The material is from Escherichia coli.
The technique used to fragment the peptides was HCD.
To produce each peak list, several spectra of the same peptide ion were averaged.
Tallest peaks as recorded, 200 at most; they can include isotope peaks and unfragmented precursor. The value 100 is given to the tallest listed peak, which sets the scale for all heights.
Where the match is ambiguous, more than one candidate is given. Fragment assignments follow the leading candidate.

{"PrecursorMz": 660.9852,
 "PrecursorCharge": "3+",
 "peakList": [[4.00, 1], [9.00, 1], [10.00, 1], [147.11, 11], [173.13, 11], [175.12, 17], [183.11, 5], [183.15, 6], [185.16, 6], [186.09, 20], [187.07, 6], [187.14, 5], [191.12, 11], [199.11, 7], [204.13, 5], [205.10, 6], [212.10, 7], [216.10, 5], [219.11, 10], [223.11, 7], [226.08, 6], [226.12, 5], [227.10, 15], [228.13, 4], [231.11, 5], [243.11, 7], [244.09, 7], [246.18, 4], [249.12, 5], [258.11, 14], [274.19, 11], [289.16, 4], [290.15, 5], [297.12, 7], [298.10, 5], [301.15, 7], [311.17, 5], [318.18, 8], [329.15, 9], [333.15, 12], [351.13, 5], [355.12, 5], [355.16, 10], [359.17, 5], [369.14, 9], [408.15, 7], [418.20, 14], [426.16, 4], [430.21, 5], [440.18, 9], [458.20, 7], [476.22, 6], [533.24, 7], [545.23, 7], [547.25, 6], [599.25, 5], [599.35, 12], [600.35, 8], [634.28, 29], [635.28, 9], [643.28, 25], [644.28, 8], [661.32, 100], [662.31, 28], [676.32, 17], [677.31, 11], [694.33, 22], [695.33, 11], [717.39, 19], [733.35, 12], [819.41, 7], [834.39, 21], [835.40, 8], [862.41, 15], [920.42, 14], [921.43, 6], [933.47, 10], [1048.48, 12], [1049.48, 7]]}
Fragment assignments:
147.11  y_1
204.13  y_2
318.18  y_3
547.25  y_5
634.28  y_6
733.35  y_7
834.39  y_8
933.47  y_9
694.33  b_5
920.42  b_7
1048.48  b_8
301.15  y_3-NH3
676.32  b_5-H2O
249.12  a_2
355.16  int PEQ
359.17  int FNP
635.28  y_6 M+1
677.31  b_5-H2O M+1
695.33  b_5 M+1
835.40  y_8 M+1
921.43  b_7 M+1
1049.48  b_8 M+1
Putative peptide: EFRFNPEQVTVSNDNGK
Reliability: 99%
Competing matches: none
Formula: C85H129N25O30
Backbone bonds with an ion: 10 of 16
Residues whose order the peaks leave open: E1-N5, P6-E7, N13-D14